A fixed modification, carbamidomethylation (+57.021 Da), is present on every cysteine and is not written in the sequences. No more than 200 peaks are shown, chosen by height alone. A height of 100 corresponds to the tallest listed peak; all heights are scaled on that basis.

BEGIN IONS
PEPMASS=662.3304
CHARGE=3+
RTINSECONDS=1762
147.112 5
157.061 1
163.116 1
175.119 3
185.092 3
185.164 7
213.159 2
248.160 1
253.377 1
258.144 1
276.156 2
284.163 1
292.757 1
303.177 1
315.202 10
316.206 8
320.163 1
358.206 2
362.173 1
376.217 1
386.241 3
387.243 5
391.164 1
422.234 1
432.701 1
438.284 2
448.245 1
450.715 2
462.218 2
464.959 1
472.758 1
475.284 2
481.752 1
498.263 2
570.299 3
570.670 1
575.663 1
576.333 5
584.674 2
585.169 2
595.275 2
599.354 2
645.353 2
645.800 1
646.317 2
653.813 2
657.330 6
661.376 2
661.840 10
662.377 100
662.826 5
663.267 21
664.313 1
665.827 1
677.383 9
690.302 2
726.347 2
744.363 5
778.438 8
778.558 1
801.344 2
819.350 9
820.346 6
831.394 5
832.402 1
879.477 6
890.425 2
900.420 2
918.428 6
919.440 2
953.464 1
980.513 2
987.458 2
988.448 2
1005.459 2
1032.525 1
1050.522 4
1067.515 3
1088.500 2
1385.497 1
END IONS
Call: RLENGSSSSSTTTTTVQTK
Confidence: confident
PTMs: none; Calculated monoisotopic mass: 1983.9709 Da; Mass error: -0.8 ppm; Share of listed intensity explained: 26%; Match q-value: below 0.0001; From protein: Smoothelin (Smtn, Q921U8); Residues: 692-710; Organism: Mus musculus; Order not shown by the fragments: R1-G5
Peak identities:
147.112	y1
248.160	y2
376.217	y3
475.284	y4
576.333	y5
677.383	y6
778.438	y7
879.477	y8
980.513	y9
570.299	b5
657.330	b6
744.363	b7
831.394	b8
918.428	b9
1005.459	b10
358.206	y3-18
1050.522	y10-17
320.163	b6-18^2
726.347	b7-18
900.420	b9-18
450.715	b9-18^2
987.458	b10-18
1088.500	b11-18
595.275	b12-18^2
645.800	b13-18^2
890.425	a9
832.402	b8 M+1

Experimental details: The sample was prepared from Mus musculus. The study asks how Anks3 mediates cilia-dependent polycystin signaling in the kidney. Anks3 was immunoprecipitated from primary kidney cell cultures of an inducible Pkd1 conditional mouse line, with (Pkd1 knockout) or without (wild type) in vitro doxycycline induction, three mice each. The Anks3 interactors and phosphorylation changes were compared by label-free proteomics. Protease for the digest: trypsin. The mass spectrometer was Q Exactive Plus.